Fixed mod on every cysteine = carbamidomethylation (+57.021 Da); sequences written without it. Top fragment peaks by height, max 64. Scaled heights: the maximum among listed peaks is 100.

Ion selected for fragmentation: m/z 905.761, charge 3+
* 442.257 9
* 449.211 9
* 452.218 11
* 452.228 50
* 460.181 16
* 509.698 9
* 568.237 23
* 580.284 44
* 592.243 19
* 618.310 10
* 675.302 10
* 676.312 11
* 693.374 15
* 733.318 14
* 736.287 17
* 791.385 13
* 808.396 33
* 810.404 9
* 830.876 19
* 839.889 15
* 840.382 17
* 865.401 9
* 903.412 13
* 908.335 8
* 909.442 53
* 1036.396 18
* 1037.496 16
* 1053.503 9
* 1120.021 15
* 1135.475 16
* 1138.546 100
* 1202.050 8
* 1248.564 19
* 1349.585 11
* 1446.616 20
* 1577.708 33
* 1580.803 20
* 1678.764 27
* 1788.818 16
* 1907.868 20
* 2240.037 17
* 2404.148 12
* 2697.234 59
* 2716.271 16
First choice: NGAAYDGSGDQVLTDITQTDLQYNR - 99%
Mods: none
Molecular formula: C113H175N33O45
Theoretical neutral mass: 2714.2420 Da
Share of listed intensity explained: 65%
Backbone bonds with an ion: 15 of 24
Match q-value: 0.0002
Order not shown by the fragments: N1-Y5, G7-S8, G9-D10, D15-I16, Y23-R25
Annotation: 452.228 (y3); 580.284 (y4); 693.374 (y5); 808.396 (y6); 909.442 (y7); 1037.496 (y8); 1138.546 (y9); 1580.803 (y13); 1120.021 (y20^2); 592.243 (b6); 736.287 (b8); 908.335 (b10); 1036.396 (b11); 1135.475 (b12); 1248.564 (b13); 1349.585 (b14); 1577.708 (b16); 1678.764 (b17); 1907.868 (b19); 1053.503 (y19-18^2); 460.181 (b5-17); 1446.616 (b15-18); 1788.818 (b18-18)

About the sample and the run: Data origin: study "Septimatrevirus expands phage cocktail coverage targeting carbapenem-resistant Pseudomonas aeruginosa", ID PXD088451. Proteolysis: trypsin. Data were collected on timsTOF HT.